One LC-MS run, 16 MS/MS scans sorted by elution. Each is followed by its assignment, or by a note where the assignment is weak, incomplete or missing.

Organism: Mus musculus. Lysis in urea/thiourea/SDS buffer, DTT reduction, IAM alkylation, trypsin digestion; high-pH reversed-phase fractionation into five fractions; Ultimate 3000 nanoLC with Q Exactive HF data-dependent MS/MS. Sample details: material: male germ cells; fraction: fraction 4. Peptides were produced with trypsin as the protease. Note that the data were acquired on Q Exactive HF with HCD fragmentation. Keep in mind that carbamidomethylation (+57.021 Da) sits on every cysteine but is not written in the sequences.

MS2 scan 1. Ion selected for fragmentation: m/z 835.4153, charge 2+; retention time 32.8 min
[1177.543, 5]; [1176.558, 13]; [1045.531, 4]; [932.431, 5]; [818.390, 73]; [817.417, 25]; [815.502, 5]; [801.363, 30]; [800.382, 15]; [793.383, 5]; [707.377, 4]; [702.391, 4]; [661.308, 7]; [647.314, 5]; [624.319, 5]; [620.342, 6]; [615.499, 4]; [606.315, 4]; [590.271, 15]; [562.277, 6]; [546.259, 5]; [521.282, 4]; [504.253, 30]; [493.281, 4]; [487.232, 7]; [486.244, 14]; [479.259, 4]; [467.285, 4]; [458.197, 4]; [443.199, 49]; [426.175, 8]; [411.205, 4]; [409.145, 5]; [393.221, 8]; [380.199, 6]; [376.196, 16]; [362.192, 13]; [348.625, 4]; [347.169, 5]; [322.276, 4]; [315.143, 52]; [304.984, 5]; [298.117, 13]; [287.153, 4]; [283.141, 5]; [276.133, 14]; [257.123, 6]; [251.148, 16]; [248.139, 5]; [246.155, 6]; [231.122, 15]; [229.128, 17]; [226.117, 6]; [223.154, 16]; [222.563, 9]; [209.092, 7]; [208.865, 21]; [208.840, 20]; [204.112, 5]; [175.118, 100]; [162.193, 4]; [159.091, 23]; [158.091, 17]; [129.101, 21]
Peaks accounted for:
129.10: y1-H2O
226.12: b2-NH3
362.19: b3-H2O
380.20: b3
493.28: b4
546.26: y5
606.32: b5-H2O
624.32: b5
647.31: y6
800.38: y8-NH3
817.42: y8
932.43: y9
1045.53: y10
1176.56: y11
Shortlist:
1. NKHIMIDLGTGNNNK picked at isotope +1 (medium, 80%)
Precursor neutral mass: 1668.816 Da (M+1 peak)

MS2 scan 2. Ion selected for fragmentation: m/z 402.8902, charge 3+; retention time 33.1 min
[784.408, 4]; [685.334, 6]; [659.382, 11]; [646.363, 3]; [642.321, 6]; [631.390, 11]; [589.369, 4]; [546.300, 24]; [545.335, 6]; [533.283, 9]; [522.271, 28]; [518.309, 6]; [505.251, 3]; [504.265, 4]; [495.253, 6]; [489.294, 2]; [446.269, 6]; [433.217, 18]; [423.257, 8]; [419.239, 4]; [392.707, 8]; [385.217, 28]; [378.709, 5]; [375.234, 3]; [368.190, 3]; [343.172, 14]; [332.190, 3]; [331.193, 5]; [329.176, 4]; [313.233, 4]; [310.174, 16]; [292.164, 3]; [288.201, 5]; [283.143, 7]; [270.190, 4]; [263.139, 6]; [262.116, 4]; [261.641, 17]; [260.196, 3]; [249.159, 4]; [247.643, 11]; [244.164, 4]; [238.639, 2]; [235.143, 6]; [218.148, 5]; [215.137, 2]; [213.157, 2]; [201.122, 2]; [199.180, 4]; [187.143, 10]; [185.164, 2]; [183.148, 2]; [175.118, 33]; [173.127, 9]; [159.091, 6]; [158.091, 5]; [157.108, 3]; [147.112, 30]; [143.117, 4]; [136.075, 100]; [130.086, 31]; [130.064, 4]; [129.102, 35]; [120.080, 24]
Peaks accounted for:
129.10: y1-H2O
130.09: y1-NH3
136.08: Imm-Y
147.11: y1
185.16: internal VL-CO
213.16: internal VL
235.14: internal YV-CO
261.64: b4++
263.14: internal YV
270.19: b2
292.16: y2-H2O
310.17: y2
343.17: b5++
368.19: b3-NH3
385.22: b3
392.71: b6++
423.26: y3
504.27: b4-H2O
505.25: b4-NH3
522.27: b4
685.33: b5
784.41: b6
Shortlist:
1. RLN(deam)HYVLYK (fairly high, 90%)
Elemental formula: C57H87N15O14
Organism: Mus musculus
Precursor neutral mass: 1205.649 Da
Order not shown by the fragments: R1-L2

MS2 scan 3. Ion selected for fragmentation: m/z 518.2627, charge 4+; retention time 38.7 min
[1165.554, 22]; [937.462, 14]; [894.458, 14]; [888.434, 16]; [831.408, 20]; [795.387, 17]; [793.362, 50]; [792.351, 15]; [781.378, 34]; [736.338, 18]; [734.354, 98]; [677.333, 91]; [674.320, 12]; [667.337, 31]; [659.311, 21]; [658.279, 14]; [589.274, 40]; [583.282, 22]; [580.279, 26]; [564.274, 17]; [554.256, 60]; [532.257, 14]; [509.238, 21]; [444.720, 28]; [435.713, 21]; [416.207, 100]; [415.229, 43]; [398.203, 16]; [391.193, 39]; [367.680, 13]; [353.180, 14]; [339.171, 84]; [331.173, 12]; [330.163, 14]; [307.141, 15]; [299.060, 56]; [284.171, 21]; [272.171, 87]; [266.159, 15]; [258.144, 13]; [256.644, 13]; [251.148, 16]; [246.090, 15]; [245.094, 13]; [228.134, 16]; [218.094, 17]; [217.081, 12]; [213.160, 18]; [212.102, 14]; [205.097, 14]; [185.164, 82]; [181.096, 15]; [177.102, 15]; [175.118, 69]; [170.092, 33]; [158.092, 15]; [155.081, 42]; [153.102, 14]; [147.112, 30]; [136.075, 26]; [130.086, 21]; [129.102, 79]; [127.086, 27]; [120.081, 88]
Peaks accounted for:
129.10: y1-H2O
130.09: y1-NH3
147.11: y1
185.16: a2
213.16: b2
266.16: y2-H2O
284.17: y2
583.28: y10++
937.46: y8
1165.55: y10
Shortlist:
1. LVQPSELHPMACTHALHK picked at isotope +1 (fairly high, 90%)
Elemental formula: C90H145N27O25S2
Organism: Mus musculus
Precursor neutral mass: 2069.022 Da (M+1 peak)
Order not shown by the fragments: L1-V2, Q3-H8, P9-M10, A11-L16

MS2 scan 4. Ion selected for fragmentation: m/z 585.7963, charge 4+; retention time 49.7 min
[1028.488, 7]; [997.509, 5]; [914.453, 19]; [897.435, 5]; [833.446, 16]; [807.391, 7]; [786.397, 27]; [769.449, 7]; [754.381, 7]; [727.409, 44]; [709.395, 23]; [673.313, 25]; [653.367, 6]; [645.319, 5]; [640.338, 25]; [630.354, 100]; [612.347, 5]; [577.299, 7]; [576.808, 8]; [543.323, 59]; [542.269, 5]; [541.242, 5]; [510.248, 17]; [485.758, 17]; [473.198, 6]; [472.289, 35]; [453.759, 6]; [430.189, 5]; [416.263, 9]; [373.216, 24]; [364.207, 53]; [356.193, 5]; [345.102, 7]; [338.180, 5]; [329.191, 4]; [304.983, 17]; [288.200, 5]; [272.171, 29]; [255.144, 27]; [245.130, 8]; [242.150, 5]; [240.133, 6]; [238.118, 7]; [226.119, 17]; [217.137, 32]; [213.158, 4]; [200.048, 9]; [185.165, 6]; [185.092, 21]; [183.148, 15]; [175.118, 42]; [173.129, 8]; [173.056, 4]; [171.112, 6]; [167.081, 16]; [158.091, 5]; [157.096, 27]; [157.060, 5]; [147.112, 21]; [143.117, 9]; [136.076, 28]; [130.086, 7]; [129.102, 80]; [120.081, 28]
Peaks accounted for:
136.08: Imm-Y
143.12: internal GL-CO
157.10: internal PS-CO
158.09: y1-NH3
167.08: internal PS-H2O
171.11: internal GL
173.06: internal N(deam)G
175.12: y1
185.09: internal PS
217.14: a2
242.15: internal LQ
245.13: b2
255.14: y2-NH3
272.17: y2
345.10: internal N(deam)GDG
356.19: y3-NH3
364.21: y7++
373.22: y3
472.29: y4
510.25: b4
542.27: internal LQHY
543.32: y5
612.35: y6-H2O
630.35: y6
645.32: a5
673.31: b5
709.40: y7-H2O
727.41: y7
786.40: b6
807.39: b14++
897.44: b7-NH3
914.45: b7
1028.49: b8
Shortlist:
1. MLQHYLQNKN(deam)GDGLPSAVTPR (fairly high, 85%)
Elemental formula: C101H162N30O32S
Organism: Mus musculus
Precursor neutral mass: 2339.156 Da
Order not shown by the fragments: M1-L2, Q3-H4, K9-L14

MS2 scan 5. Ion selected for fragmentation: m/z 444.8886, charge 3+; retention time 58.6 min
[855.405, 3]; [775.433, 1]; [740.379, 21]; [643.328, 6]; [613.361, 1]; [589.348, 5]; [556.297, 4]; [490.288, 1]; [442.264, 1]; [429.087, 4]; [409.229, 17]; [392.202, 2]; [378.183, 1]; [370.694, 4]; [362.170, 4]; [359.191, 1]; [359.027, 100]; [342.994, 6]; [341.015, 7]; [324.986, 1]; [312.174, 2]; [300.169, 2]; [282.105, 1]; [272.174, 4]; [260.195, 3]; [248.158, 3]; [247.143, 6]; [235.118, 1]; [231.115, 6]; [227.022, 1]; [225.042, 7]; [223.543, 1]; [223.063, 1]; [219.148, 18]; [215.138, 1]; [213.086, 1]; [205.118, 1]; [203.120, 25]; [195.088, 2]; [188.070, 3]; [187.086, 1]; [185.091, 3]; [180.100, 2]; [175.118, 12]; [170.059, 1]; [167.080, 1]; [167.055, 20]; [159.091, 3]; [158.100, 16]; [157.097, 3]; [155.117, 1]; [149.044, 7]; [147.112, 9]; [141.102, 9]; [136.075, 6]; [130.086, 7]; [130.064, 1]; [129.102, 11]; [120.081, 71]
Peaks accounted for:
120.08: Imm-F
175.12: y1
203.12: a2
205.12: y3++
231.12: b2
312.17: y2
362.17: internal FVD
370.69: y6++
378.18: b3
392.20: y3-NH3
409.23: y3
556.30: y4
643.33: y5
740.38: y6
855.41: y7
Shortlist:
1. MVFVDPSFPHR picked at isotope +1 (high, 99%)
Elemental formula: C62H90N16O15S
Organism: Mus musculus
Precursor neutral mass: 1331.644 Da (M+1 peak)
Order not shown by the fragments: M1-V2

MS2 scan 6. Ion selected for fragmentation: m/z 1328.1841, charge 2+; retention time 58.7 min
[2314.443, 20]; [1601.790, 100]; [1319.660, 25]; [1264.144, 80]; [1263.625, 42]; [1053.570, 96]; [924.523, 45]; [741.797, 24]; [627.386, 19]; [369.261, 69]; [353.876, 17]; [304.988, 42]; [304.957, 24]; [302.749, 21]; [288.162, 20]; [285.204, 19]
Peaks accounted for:
285.20: y2-H2O
369.26: b3
627.39: y5
924.52: y8
1053.57: y9
1601.79: b16
Shortlist:
1. VLRPPGGGSNFSLGFDEPAEQPVRK picked at isotope +1 (low, 60%)
Precursor neutral mass: 2654.354 Da (M+1 peak)

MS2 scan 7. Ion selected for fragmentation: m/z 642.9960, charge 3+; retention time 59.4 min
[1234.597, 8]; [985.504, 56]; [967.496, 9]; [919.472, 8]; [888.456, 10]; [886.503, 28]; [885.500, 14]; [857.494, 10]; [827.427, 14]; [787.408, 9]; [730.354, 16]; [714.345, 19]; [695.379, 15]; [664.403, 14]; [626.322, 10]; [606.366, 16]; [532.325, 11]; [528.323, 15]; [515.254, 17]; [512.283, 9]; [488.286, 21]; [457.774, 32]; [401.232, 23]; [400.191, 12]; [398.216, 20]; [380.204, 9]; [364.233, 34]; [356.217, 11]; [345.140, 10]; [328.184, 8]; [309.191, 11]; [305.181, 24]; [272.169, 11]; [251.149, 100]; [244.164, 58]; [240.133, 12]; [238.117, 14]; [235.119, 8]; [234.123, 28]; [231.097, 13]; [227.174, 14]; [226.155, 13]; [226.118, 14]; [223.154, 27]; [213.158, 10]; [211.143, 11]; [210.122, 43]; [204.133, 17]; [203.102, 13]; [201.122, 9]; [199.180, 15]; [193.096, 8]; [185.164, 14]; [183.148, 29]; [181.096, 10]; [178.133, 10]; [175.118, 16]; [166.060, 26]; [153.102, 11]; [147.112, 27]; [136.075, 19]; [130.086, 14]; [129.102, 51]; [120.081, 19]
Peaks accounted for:
120.08: Imm-F
136.08: Imm-Y
175.12: y1
183.15: a2
210.12: y3++
211.14: b2
272.17: y2
532.33: y4
695.38: y5
730.35: y11++
919.47: y7
1234.60: y9
Shortlist:
1. PLEKPQWESHYLFPR (high, 98%)
Elemental formula: C92H131N23O23
Organism: Mus musculus
Precursor neutral mass: 1925.966 Da
Order not shown by the fragments: P1-L2, E3-K4, P5-Q6, W7-E8, S9-H10

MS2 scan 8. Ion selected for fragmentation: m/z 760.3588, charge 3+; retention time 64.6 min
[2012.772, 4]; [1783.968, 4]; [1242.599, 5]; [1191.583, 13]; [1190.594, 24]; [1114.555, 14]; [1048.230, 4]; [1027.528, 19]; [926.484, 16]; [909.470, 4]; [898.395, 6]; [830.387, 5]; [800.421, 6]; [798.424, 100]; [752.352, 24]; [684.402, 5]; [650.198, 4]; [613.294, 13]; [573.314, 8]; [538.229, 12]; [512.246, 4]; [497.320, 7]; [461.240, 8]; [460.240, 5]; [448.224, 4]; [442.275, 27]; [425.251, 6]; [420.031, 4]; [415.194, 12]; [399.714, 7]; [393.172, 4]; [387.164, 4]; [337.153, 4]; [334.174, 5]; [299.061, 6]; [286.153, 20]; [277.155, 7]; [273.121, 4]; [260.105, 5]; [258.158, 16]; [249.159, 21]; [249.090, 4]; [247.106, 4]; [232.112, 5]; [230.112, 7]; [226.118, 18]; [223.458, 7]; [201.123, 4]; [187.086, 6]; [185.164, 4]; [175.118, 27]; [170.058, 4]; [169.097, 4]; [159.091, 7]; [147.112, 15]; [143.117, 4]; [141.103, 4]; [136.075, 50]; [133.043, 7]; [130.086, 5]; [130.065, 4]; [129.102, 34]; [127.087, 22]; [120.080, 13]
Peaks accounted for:
133.04: Imm-C(cam)
136.08: Imm-Y
159.09: Imm-W
175.12: y1
226.12: internal QP
230.11: internal TQ
232.11: internal CV-CO
258.16: a2
260.11: internal CV
286.15: b2
387.16: internal WEA
393.17: internal YTQ
399.71: y7++
415.19: b3
425.25: y4-NH3
442.28: y4
573.31: y5
798.42: y7
926.48: y8
1027.53: y9
1190.59: y10
Shortlist:
1. VWEAASGQCVYTQPQMPGLR picked at isotope +1 (fairly high, 90%)
Elemental formula: C99H152N28O30S2
Organism: Mus musculus
Precursor neutral mass: 2278.055 Da (M+1 peak)
Order not shown by the fragments: V1-W2, A4-V10, P14-Q15, P17-L19

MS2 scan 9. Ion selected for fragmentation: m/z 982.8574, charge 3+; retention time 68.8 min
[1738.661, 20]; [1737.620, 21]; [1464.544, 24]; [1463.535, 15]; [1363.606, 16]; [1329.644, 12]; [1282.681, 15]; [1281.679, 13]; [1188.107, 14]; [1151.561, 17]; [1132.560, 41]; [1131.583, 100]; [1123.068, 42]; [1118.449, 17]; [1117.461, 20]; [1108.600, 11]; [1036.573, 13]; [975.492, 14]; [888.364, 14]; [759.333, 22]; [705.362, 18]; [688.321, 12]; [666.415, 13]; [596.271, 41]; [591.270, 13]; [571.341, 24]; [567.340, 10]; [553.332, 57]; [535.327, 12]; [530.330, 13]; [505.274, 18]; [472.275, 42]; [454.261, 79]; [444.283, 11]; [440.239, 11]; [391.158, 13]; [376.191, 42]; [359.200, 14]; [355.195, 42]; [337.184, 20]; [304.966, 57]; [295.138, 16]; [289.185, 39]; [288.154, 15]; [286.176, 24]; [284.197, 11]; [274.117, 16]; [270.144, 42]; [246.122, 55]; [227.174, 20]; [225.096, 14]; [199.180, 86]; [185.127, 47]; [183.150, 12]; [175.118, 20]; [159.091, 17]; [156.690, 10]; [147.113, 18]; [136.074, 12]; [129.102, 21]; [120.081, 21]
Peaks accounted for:
129.10: y1-H2O
147.11: y1
185.13: b2
270.14: internal TSV-H2O
286.18: b3
288.15: internal TSV
289.19: y3
355.20: b4-H2O
454.26: b5-H2O
472.28: b5
530.33: y5
553.33: b6-H2O
571.34: b6
666.42: b7-H2O
975.49: y20++
1036.57: y9
1123.07: y23-NH3++
1131.58: y23++
1188.11: y24++
1281.68: y12
1282.68: y12 iso1
Shortlist:
1. ALTSVVLPSQGPGGASELSSAHQLQQIAAK picked at isotope +1 (fairly high, 90%)
Elemental formula: C127H213N37O43
Organism: Mus musculus
Precursor neutral mass: 2945.550 Da (M+1 peak)
Order not shown by the fragments: A1-L2, S4-V5, P8-Q10, G11-L18, S19-A21, H22-Q25, Q26-I27

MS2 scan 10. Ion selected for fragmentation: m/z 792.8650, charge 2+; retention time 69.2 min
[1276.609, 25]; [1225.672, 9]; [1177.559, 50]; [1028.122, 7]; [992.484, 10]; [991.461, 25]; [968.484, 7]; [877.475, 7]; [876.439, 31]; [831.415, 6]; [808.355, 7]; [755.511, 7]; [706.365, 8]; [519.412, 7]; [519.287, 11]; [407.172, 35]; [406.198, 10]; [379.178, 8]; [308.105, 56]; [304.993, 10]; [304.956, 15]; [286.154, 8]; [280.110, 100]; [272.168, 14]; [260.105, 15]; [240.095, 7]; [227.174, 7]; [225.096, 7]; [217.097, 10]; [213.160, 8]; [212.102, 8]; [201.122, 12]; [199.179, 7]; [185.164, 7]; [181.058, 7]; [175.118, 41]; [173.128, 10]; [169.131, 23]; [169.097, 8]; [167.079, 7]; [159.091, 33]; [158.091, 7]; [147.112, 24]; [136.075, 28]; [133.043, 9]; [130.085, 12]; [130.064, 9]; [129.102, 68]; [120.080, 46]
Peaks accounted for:
120.08: Imm-F
133.04: a1
158.09: y1-NH3
159.09: Imm-W
173.13: internal LS-CO
175.12: y1
185.16: internal VL-CO
201.12: internal LS
213.16: internal VL
280.11: a2
286.15: internal VW
308.11: b2
379.18: a3
406.20: y4
407.17: b3
519.29: y5
876.44: y9
991.46: y10
1177.56: y11
1276.61: y12
Shortlist:
1. CFVWDGNSVLSGSR picked at isotope +1 (high, 99%)
Elemental formula: C68H102N20O22S
Organism: Mus musculus
Precursor neutral mass: 1583.715 Da (M+1 peak)
Order not shown by the fragments: C1-F2, G6-V9, S11-S13

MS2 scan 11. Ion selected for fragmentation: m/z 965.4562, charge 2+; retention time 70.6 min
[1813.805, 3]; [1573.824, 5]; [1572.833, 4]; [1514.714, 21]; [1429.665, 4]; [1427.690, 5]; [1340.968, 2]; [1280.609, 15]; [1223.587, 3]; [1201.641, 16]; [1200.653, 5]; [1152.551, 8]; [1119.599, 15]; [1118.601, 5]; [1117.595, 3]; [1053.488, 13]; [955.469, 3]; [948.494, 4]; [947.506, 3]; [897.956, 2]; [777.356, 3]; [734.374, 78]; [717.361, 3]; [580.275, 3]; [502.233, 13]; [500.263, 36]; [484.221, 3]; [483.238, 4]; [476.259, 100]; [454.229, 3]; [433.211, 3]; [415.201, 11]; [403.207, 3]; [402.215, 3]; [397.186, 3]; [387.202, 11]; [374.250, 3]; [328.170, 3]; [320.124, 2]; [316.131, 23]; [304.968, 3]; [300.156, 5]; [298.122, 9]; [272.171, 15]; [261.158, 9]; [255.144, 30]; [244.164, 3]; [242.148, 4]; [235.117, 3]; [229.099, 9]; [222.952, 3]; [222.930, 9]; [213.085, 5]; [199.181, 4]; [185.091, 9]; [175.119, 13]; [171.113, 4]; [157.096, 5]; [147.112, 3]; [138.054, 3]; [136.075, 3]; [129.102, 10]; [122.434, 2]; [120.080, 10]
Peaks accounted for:
120.08: Imm-F
157.10: a2
171.11: internal AV
175.12: y1
185.09: b2
213.09: internal DP
229.10: internal PM
235.12: internal PH
298.12: b3-H2O
316.13: b3
320.12: internal GFD
387.20: a4
397.19: b4-H2O
403.21: y3
415.20: b4
483.24: y4-NH3
484.22: b5-H2O
500.26: y4
502.23: b5
717.36: y6-NH3
734.37: y6
777.36: b8
1053.49: y9
1152.55: y10
1223.59: y11
1280.61: y12
1427.69: y13
1429.67: b14
1514.71: y14
Shortlist:
1. SPMVSFGAVGFDPHPPMR picked at isotope +1 (high, 98%)
Elemental formula: C87H129N23O23S2
Organism: Mus musculus
Precursor neutral mass: 1928.898 Da (M+1 peak)
Order not shown by the fragments: S1-P2, G10-D12, P13-H14, P16-M17

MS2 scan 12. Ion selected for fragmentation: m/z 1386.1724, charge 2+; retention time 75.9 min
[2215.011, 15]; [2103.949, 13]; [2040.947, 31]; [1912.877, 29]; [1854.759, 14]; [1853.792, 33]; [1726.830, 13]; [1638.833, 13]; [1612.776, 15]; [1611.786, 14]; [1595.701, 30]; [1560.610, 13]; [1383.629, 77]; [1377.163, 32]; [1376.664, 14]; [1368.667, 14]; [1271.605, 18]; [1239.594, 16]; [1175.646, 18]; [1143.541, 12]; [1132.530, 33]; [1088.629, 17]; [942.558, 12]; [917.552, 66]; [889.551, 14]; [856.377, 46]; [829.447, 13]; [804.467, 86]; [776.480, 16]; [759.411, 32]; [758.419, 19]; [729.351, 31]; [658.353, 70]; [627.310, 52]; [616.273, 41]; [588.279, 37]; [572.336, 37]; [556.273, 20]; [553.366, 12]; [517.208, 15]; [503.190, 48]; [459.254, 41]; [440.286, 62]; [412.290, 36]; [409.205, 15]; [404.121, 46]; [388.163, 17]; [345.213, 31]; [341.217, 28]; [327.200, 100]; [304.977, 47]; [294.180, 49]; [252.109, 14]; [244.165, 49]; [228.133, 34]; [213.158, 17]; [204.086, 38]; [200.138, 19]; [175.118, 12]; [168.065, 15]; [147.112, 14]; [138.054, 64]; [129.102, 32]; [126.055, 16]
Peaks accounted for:
129.10: y1-H2O
147.11: y1
200.14: internal NI-CO
213.16: b2
228.13: internal NI
252.11: internal NH
294.18: y2
327.20: b3
341.22: internal NII
409.21: y3
412.29: a4
440.29: b4
553.37: b5
556.27: y4
627.31: y5
804.47: b7
856.38: y7
889.55: a8
917.55: b8
1132.53: y9
1175.65: b11
1376.66: precursor-H2O++
1377.16: precursor-NH3++
1383.63: y12
1595.70: y14
1638.83: b16
1853.79: y17
2103.95: y19
Shortlist:
1. LVNIINHIGNSPN(deam)GGHYINDAFDFK picked at isotope +1 (fairly high, 90%)
Elemental formula: C125H184N34O38
Organism: Mus musculus
Precursor neutral mass: 2770.330 Da (M+1 peak)
Order not shown by the fragments: L1-V2, G9-S11, P12-N13, G14-H16, Y17-I18, N19-D20

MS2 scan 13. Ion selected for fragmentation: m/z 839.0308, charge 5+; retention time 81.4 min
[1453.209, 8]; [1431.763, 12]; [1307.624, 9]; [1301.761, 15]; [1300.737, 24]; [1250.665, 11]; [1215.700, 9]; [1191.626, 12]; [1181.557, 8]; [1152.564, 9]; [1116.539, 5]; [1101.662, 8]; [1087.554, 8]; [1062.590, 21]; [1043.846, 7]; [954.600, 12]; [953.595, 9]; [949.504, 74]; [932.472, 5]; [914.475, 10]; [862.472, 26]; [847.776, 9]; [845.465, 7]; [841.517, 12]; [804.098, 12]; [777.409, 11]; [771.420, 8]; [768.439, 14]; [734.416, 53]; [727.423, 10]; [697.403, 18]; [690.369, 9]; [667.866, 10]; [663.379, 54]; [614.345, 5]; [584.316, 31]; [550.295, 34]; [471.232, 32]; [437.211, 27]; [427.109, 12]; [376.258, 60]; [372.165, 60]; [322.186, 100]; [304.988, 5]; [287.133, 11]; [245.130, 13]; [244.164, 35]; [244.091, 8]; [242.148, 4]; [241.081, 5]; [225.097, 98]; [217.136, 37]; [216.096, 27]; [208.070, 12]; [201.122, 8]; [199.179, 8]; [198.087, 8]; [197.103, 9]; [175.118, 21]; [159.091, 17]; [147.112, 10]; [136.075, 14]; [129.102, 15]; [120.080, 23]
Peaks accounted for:
120.08: Imm-F
175.12: y1
197.10: a2
198.09: internal NT-H2O
201.12: internal IS
216.10: internal NT
225.10: b2
242.15: internal IAG
244.09: internal NE
287.13: internal SQA
322.19: y2
372.17: b3
437.21: y3
471.23: b4
550.30: y4
584.32: b5
663.38: y5
697.40: b6
734.42: y6
768.44: b7
804.10: b22+++
847.78: b23+++
862.47: y7
932.47: y8-NH3
949.50: y8
1062.59: y9
1191.63: y10
1431.76: b13-H2O
Shortlist:
1. SHFVLIAGEPLREPVVQHGPFVMNTNEEISQAILDFR picked at isotope +1 (fairly high, 95%)
Elemental formula: C189H293N51O55S
Organism: Mus musculus
Precursor neutral mass: 4190.118 Da (M+1 peak)
Order not shown by the fragments: S1-H2, G8-V22, N24-E27

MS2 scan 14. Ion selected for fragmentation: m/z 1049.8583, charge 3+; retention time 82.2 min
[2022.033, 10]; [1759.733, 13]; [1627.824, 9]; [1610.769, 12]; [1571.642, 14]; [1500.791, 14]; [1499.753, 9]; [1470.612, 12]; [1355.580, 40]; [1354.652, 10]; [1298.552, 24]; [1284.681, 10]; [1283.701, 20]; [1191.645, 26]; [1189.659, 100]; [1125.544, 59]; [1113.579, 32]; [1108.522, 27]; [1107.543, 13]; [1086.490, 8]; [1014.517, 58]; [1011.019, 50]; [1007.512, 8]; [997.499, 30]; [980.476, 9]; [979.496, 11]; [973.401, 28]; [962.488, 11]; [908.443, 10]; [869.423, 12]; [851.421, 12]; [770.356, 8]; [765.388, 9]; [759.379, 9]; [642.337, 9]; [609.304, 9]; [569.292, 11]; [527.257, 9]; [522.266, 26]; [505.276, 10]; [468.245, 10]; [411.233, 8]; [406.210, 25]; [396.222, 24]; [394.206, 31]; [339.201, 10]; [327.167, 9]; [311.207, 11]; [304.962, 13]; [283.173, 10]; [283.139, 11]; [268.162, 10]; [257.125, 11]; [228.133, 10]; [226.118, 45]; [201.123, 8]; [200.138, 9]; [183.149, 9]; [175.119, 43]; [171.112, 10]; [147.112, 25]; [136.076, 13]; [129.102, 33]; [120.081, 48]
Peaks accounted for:
129.10: y1-H2O
147.11: y1
171.11: a2
226.12: internal PGA
228.13: a3
327.17: b4
339.20: internal PGAL
394.21: internal QPPA
406.21: y3
468.25: internal PGALE
505.28: y4
522.27: internal PPAQQ
569.29: b6
642.34: y5
770.36: b8
851.42: b9-H2O
869.42: b9
962.49: y18++
979.50: b10-H2O
980.48: b10-NH3
997.50: b10
1011.02: y19++
1014.52: y9
1107.54: b11-H2O
1108.52: b11-NH3
1113.58: y10
1125.54: b11
1283.70: y12
1499.75: y14
1627.82: y15
Shortlist:
1. TPGALENSVQQPPAQQSEGLVGALMHVMQK picked at isotope +2 (high, 98%)
Elemental formula: C134H221N39O44S2
Organism: Mus musculus
Precursor neutral mass: 3146.553 Da (M+2 peak)
Order not shown by the fragments: T1-A4, L5-E6, N7-S8, P13-Q15, S17-E18, G19-L20, G22-M25, M28-Q29

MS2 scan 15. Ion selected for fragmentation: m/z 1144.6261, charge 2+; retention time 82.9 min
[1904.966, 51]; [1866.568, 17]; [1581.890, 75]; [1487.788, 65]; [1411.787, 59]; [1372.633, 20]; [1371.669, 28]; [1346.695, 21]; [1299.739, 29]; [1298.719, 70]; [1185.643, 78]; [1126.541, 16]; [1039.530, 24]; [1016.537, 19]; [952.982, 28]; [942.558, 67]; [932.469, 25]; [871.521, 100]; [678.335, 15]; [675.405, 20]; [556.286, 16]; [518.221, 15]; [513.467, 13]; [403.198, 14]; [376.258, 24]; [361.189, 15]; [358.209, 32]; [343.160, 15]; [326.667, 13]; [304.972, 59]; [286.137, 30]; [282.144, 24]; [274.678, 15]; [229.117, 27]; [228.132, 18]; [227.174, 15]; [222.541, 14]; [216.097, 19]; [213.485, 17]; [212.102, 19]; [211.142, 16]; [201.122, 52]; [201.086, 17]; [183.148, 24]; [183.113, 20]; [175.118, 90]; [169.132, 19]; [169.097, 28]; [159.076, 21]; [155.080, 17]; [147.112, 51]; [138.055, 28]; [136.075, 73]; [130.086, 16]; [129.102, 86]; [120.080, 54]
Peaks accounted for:
129.10: y1-H2O
130.09: y1-NH3
136.08: Imm-Y
147.11: y1
201.12: a2
228.13: internal GIG
229.12: b2
286.14: b3
518.22: b5-H2O
675.41: y6
871.52: y8
942.56: y9
1185.64: y11
1298.72: y12
1411.79: y13
1581.89: y15
Shortlist:
1. EVGYSGIGLLLNEAPVNTSLIK picked at isotope +1 (fairly high, 90%)
Elemental formula: C103H171N25O33
Organism: Mus musculus
Precursor neutral mass: 2287.238 Da (M+1 peak)
Order not shown by the fragments: E1-V2, Y4-I7, G8-L9, N12-E13, P15-V16, N17-I21

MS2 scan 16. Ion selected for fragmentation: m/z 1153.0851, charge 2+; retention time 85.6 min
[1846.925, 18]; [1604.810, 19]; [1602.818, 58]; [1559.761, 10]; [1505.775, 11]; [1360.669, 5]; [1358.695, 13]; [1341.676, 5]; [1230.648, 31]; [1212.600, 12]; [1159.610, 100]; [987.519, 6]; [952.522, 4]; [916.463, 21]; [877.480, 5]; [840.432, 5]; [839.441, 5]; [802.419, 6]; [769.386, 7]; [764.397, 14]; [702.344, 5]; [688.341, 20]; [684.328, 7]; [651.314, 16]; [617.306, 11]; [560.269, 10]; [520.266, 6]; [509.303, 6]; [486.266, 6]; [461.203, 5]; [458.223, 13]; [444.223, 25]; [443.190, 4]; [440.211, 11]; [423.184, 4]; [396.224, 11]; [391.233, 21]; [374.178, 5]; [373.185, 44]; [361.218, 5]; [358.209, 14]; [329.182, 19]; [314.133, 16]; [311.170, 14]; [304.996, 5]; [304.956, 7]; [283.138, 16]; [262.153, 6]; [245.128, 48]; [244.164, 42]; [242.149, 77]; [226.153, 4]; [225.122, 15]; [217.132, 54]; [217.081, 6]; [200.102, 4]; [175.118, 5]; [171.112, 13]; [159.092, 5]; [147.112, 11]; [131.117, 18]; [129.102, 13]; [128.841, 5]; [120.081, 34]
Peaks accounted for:
120.08: Imm-F
129.10: y1-H2O
147.11: y1
200.10: internal QA
217.08: internal SE
217.13: internal PF-CO
225.12: b2-NH3
226.15: y2-H2O
242.15: b2
244.16: y2
245.13: internal PF
283.14: internal PGQ
311.17: b3-H2O
314.13: internal SEP
329.18: b3
373.19: internal PFQ
391.23: y3
396.22: internal PGQI
440.21: b4-H2O
444.22: internal PFQA
458.22: b4
461.20: internal SEPF
509.30: internal PGQIL
520.27: y4
617.31: internal PFPFQ
651.31: y5
684.33: b6-H2O
688.34: internal PFPFQA
702.34: b6
764.40: y6
877.48: y7
987.52: y8-H2O
1159.61: y10
1230.65: y11
1341.68: y12-NH3
1358.70: y12
1505.78: y13
1602.82: y14
1846.93: y16
Shortlist:
1. LQSEPFPFQAPGQILMEFPK picked at isotope +1 (high, 99%)
Elemental formula: C109H162N24O29S
Organism: Mus musculus
Precursor neutral mass: 2304.156 Da (M+1 peak)
Order not shown by the fragments: L1-Q2, P5-F6, P11-Q13